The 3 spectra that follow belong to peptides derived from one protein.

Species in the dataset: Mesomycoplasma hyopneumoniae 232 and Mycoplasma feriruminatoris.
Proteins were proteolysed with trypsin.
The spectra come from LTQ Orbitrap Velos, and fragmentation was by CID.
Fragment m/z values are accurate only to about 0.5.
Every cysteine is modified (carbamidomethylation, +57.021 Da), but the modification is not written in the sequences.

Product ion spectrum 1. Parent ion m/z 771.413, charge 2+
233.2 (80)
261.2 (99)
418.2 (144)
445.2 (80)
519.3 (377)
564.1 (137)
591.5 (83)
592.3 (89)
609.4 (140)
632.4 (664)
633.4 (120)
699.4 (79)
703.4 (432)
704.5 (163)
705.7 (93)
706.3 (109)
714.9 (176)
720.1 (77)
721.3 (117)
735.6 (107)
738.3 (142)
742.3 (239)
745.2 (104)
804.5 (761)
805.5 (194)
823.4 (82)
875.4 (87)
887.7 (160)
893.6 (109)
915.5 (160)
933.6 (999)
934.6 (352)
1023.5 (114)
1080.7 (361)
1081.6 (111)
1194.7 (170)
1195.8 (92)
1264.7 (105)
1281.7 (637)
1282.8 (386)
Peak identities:
418.2: y4
519.3: y5
632.4: y6
703.4: y7
804.5: y8
933.6: y9
1080.7: y10
1194.7: y11
1281.7: y12
714.9: y13^2
261.2: b2
609.4: b5
738.3: b6
1023.5: b9
915.5: y9-H2O
1264.7: y12-NH3
445.2: b4-NH3
591.5: b5-H2O
592.3: b5-NH3
721.3: b6-NH3
233.2: a2
633.4: y6 M+1
704.5: y7 M+1
805.5: y8 M+1
934.6: y9 M+1
1081.6: y10 M+1
1195.8: y11 M+1
1282.8: y12 M+1
Rank 1: IFSNFETAITSIAK
Confidence: 0.99

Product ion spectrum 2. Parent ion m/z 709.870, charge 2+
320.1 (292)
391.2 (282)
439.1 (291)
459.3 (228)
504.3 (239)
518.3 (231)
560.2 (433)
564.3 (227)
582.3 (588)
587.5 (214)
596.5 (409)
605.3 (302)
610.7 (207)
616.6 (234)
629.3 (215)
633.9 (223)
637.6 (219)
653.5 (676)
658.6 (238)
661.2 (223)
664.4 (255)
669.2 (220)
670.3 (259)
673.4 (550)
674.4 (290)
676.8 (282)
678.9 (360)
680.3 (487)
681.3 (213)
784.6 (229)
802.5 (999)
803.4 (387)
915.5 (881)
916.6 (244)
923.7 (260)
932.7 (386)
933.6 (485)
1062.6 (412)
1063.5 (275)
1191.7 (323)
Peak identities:
560.2: y4
673.4: y5
802.5: y6
915.5: y7
1062.6: y8
1191.7: y9
596.5: y9^2
653.5: y10^2
504.3: b4
587.5: y9-H2O^2
674.4: y5 M+1
803.4: y6 M+1
916.6: y7 M+1
1063.5: y8 M+1
Rank 1: INEFLEIFEHK
Confidence: 0.99

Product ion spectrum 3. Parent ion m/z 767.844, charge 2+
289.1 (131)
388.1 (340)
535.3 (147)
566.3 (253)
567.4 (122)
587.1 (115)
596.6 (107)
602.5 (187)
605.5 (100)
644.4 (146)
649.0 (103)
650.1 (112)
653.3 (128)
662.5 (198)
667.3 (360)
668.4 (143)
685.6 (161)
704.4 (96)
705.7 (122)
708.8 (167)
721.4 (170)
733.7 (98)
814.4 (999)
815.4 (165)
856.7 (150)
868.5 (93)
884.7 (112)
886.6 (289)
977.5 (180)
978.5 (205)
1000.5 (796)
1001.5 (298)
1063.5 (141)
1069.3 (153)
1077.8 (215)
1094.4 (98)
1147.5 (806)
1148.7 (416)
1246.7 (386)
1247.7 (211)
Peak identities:
566.3: y4
667.3: y5
814.4: y6
1000.5: y7
1147.5: y8
1246.7: y9
289.1: b2
388.1: b3
535.3: b4
721.4: b5
868.5: b6
704.4: b5-NH3
567.4: y4 M+1
668.4: y5 M+1
815.4: y6 M+1
1001.5: y7 M+1
1148.7: y8 M+1
1247.7: y9 M+1
Rank 1: CQVFWFTEFDR
Confidence: 0.99

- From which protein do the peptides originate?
  DNA polymerase III subunit (mhp119, Q601T2, Mesomycoplasma hyopneumoniae).

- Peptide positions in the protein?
  INEFLEIFEHK (39-49), CQVFWFTEFDR (134-144), IFSNFETAITSIAK (167-180).

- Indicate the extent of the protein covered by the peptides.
  The sequence coverage is 36 of 290 residues, equal to 12%.